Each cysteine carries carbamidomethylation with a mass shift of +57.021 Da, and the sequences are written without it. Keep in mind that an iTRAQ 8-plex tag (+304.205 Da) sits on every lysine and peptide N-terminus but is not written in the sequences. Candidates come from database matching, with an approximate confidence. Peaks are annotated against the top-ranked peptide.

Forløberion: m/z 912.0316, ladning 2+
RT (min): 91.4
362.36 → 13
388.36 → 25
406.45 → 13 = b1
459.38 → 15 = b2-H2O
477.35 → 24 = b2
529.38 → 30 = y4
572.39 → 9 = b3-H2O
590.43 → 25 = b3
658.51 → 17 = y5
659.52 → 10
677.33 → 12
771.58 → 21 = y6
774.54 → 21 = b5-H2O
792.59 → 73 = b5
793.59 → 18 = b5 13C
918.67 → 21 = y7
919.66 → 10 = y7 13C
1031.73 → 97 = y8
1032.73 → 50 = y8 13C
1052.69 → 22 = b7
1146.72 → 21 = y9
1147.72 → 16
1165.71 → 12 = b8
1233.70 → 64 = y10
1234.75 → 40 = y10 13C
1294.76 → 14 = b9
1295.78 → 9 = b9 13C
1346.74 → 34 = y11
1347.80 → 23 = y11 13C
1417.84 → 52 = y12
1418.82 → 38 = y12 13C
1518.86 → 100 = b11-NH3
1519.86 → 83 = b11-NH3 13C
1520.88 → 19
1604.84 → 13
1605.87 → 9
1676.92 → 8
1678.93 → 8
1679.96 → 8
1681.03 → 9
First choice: TALSDLFLEQLLR
Chance of being right: 99%
Mods: only the fixed ones
Chemical formula: C76[13C]7H139N20[15N]O24
Calculated mass: 1822.0507 Da
Error: -1.1 ppm
Matched intensity: 86%
Backbone bonds with an ion: 9 of 12
Neutral mass: 1822.049 Da
Stretches of unproven order: Q10-R13

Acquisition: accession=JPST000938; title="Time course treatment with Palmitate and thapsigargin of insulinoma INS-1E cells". This sample is of Rattus rattus origin. Sample conditions: material: INS-1E insulinoma cells; strain: INS-1E. The peptides come from proteins digested with trypsin. Instrument and fragmentation method: LTQ Orbitrap Velos, CID. Fragment m/z values are accurate only to about 0.5.